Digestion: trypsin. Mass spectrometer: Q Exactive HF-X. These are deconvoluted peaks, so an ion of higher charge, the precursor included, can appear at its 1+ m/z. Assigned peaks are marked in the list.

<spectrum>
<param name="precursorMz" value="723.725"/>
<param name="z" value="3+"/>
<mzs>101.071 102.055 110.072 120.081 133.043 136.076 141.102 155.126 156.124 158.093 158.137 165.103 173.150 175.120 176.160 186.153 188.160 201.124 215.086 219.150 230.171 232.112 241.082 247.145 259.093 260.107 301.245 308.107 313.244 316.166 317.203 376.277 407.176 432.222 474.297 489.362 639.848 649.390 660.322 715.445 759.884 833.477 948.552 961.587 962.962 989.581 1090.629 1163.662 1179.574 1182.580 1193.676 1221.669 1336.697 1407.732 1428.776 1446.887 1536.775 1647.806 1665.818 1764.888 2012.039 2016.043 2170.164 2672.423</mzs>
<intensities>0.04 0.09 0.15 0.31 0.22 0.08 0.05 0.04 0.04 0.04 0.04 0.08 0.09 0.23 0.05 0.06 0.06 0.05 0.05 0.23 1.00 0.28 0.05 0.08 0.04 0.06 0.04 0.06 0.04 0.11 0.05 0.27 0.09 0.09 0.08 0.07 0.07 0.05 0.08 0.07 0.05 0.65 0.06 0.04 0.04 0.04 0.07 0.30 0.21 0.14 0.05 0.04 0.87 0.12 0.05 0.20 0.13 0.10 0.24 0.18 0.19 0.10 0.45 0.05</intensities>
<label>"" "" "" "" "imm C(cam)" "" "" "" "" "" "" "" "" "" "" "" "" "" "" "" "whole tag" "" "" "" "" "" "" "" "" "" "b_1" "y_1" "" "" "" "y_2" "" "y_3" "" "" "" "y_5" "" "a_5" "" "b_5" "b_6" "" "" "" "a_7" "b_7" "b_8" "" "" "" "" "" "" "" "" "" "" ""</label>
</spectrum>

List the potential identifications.
(tmt)-SNSNK(tmt)TMDPSC(cam)LK(tmt)
Probability: 99%
Other possibilities: none found

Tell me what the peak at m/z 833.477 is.
It is y_5 at m/z 833.477: the last 5 residues (PSCLK), charge 1+.

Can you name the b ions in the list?
b1, b5, b6, b7 and b8.

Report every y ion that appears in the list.
y1, y2, y3 and y5.